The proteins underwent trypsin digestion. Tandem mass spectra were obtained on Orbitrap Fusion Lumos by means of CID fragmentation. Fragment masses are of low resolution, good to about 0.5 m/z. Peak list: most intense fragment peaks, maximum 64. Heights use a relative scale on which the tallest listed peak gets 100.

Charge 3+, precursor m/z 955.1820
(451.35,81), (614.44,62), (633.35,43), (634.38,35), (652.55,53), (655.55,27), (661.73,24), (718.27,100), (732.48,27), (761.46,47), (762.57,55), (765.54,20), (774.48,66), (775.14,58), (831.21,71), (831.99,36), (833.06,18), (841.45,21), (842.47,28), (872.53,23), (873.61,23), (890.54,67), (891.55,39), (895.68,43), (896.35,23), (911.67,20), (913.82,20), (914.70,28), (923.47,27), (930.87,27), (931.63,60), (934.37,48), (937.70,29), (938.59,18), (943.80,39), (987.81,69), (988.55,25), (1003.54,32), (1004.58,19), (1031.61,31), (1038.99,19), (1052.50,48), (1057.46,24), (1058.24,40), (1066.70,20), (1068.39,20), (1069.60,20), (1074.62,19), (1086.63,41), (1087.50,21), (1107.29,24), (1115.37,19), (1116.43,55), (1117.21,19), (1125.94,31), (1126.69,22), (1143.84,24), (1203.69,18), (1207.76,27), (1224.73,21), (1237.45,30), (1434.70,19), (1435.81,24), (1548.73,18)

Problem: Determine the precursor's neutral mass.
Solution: Neutral mass = 3 × (m/z − 1.00728) = 2862.524 Da.

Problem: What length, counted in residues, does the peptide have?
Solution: Residues: 18.

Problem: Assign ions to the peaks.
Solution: 451.35 [y_1 +K(tmtpro)]; 614.44 [y_2 +Y]; 761.46 [y_3 +M(ox)]; 890.54 [y_4 +E]; 1003.54 [y_5 +L]; 1074.62 [y_6 +A]; 1203.69 [y_7 +E]; 943.80 [y_13++]; 1434.70 [b_9]; 718.27 [b_9++]; 774.48 [b_10++ +L]; 831.21 [b_11++ +L]; 895.68 [b_12++ +E]; 987.81 [b_14++ +AL]; 1052.50 [b_15++ +E]; 1125.94 [b_16++ +M(ox)]; 872.53 [y_4-H2O]; 765.54 [b_10-H2O++]; 891.55 [y_4 13C]; 1004.58 [y_5 13C]

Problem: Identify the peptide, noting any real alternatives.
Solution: (tmtpro)-EWTEQETLLLLEALEM(ox)YK(tmtpro)
Confidence in the match: near certain, 99%

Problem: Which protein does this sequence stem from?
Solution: SWI/SNF complex subunit SMARCC1 (SMARCC1, Q92922), residues 622 to 639 (not unique: other genes encoding it, 1).